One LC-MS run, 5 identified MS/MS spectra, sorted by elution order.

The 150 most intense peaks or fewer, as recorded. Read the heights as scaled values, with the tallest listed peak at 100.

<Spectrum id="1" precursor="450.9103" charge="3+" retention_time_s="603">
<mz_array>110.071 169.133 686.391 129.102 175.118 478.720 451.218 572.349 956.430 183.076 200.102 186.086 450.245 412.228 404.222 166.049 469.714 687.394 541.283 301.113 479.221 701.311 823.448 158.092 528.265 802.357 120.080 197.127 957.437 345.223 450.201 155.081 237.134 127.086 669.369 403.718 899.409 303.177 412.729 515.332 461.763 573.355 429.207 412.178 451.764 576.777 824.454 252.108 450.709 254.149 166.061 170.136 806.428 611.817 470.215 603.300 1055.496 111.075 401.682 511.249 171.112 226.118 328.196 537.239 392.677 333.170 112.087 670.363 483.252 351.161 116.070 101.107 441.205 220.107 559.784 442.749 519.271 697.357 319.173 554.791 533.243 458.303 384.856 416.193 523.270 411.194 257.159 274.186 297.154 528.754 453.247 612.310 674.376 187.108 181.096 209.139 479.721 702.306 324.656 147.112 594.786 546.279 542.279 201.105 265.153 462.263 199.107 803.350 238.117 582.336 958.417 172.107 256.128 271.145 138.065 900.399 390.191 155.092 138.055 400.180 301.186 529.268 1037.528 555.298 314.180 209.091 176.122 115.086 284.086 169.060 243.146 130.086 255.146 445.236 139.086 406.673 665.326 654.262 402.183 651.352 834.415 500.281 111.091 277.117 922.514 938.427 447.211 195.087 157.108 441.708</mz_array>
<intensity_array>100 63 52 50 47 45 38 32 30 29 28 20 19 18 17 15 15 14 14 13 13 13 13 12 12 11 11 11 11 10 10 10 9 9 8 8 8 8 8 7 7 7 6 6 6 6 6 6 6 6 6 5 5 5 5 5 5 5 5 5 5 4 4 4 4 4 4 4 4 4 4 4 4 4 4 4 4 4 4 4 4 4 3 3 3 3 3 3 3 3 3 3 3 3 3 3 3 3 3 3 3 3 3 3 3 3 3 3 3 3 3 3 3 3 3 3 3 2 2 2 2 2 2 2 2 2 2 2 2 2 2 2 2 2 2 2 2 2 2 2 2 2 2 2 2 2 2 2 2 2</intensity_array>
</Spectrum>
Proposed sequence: KNADVHNGGIAVR - 0.99
Bonds covered: 12 of 12; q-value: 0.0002; Order not fixed by the main ion series: none
What each peak is: y1+ = 175.118; y2+ = 274.186; y3+ = 345.223; y4+ = 458.303; y5+ = 515.332; y6+ = 572.349; y7+ = 686.391; y8+ = 823.448; y8++ = 412.228; y9+ = 922.514; y9++ = 461.763; y10++ = 519.271; y11++ = 554.791; y12++ = 611.817; b2+ = 243.146; b3+ = 314.180; b4+ = 429.207; b6++ = 333.170; b7++ = 390.191; b9++ = 447.211; y1-H2O+ = 157.108; y1-NH3+ = 158.092; y2-NH3+ = 257.159; y3-NH3+ = 328.196; y7-NH3+ = 669.369; y8-NH3+ = 806.428; y8-NH3++ = 403.718; y9-NH3++ = 453.247; y11-NH3++ = 546.279; y12-NH3++ = 603.300; b2-NH3+ = 226.118; b3-NH3+ = 297.154; b4-H2O+ = 411.194; b4-NH3+ = 412.178; b5-NH3+ = 511.249; b5-NH3++ = 256.128; b6-NH3++ = 324.656; a1+ = 101.107; parent-NH3+++ = 445.236; int(GI) = 171.112; int(NA) = 186.086; int(VH-CO) = 209.139; int(VH) = 237.134; int(HN) = 252.108; int(NAD) = 301.113; int(NADV) = 400.180; imm(H) = 110.071; imm(R-NH3) = 112.087; imm(H) M+1 = 111.075; y1+ M+1 = 176.122; y8++ M+1 = 412.729; y9++ M+1 = 462.263; y11++ M+1 = 555.298; y6+ M+1 = 573.355; y7+ M+1 = 687.394; y8+ M+1 = 824.454

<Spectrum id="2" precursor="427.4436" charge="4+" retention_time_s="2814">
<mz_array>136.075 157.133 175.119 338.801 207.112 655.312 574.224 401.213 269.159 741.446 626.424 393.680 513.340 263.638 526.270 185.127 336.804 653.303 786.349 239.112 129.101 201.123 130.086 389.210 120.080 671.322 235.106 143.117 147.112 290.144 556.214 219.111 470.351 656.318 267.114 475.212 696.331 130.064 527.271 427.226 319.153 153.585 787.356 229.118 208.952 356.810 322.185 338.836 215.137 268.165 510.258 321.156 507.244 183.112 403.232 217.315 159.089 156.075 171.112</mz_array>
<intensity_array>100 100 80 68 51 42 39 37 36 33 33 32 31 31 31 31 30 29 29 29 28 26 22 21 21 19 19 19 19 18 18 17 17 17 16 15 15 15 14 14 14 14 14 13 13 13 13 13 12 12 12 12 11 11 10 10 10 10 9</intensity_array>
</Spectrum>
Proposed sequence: HTYDGLAYMEHVDR - 0.99
Bonds covered: 9 of 13; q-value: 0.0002; Order not fixed by the main ion series: H1-T2, Y3-G5, L6-A7
What each peak is: y1+ = 175.119; y2+ = 290.144; y3+ = 389.210; y4+ = 526.270; y4++ = 263.638; y5+ = 655.312; y5+++ = 219.111; y6+ = 786.349; y6++ = 393.680; y7++ = 475.212; b2+ = 239.112; b5+ = 574.224; y5-H2O++ = 319.153; b5-H2O+ = 556.214; imm(Y) = 136.075; y4+ M+1 = 527.271; y5+ M+1 = 656.318; y6+ M+1 = 787.356

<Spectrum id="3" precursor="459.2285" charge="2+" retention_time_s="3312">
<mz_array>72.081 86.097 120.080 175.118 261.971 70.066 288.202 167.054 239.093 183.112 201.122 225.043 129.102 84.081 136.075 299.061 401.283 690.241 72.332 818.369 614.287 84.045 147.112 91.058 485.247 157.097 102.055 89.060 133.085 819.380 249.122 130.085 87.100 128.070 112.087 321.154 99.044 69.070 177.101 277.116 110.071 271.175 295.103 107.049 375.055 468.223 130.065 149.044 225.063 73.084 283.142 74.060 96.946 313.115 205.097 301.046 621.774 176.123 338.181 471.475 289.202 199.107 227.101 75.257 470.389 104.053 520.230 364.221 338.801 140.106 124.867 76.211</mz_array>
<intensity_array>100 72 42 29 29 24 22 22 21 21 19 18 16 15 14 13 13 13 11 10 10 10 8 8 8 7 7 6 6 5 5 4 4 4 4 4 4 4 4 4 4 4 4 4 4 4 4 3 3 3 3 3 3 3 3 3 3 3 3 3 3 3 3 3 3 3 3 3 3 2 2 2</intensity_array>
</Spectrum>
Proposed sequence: VGFEFYR - 0.99
Bonds covered: 6 of 6; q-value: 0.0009; Order not fixed by the main ion series: none
What each peak is: y1+ = 175.118; y2+ = 338.181; y3+ = 485.247; y4+ = 614.287; y6+ = 818.369; b2+ = 157.097; y2-NH3+ = 321.154; y3-NH3+ = 468.223; a2+ = 129.102; imm(V) = 72.081; imm(E-H2O) = 84.045; imm(E) = 102.055; imm(R-NH3) = 112.087; imm(F) = 120.080; imm(Y) = 136.075; imm(V) M+1 = 73.084; y1+ M+1 = 176.123

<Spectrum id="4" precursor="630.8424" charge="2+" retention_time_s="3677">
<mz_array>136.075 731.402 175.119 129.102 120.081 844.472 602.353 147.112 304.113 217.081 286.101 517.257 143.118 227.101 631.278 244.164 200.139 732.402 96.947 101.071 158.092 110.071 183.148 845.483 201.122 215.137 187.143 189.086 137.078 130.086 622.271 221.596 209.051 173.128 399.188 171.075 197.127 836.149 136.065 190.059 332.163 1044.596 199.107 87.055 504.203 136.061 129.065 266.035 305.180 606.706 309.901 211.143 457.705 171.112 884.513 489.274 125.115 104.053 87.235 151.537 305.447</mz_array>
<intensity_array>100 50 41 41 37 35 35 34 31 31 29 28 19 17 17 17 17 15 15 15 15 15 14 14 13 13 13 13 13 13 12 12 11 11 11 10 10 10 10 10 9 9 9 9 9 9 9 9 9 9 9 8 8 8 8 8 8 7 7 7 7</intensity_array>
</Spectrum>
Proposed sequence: TDSLIELTVNR - 0.99
Bonds covered: 7 of 10; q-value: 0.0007; Order not fixed by the main ion series: T1-D2, T8-N10
What each peak is: y1+ = 175.119; y4+ = 489.274; y5+ = 602.353; y6+ = 731.402; y7+ = 844.472; y9+ = 1044.596; b2+ = 217.081; b3+ = 304.113; y1-NH3+ = 158.092; b3-H2O+ = 286.101; b4-H2O+ = 399.188; a2+ = 189.086; imm(N) = 87.055; y6+ M+1 = 732.402; y7+ M+1 = 845.483

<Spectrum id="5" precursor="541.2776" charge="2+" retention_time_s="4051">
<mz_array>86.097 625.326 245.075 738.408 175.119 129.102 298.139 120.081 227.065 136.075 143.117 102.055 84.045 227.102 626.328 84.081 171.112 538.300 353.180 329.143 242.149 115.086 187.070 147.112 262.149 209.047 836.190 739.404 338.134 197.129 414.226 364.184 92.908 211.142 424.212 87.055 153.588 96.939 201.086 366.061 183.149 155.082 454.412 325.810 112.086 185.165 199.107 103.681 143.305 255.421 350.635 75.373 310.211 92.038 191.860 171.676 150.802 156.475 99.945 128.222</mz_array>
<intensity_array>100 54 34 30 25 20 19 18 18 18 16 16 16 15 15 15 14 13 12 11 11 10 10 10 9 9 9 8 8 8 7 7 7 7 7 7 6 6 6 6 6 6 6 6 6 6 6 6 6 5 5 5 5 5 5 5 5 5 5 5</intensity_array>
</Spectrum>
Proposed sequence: EDVLSYLSR - 0.99
Bonds covered: 6 of 8; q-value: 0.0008; Order not fixed by the main ion series: E1-D2, Y6-L7
What each peak is: y1+ = 175.119; y2+ = 262.149; y4+ = 538.300; y5+ = 625.326; y6+ = 738.408; b2+ = 245.075; b2-H2O+ = 227.065; a1+ = 102.055; int(LSY) = 364.184; imm(E-H2O) = 84.045; imm(L/I) = 86.097; imm(R-NH3) = 112.086; imm(Y) = 136.075; y5+ M+1 = 626.328

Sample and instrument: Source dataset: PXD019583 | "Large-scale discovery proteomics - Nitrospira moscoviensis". Material from Nitrospira moscoviensis was analysed. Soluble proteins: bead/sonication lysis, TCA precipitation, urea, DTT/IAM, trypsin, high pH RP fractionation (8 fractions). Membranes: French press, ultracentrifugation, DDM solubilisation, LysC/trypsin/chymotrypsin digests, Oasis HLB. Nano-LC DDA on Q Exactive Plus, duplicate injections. Sample details: run type: fraction series; strain: M-1; genome: NZ_CP011801.1; material: cells; medium: NOB mineral salts medium with nitrite; setting: membrane bioreactor, steady state; extract: soluble protein fraction, high pH reversed-phase fractionated; fraction: high pH fraction 3. Peptides were generated by digestion with trypsin.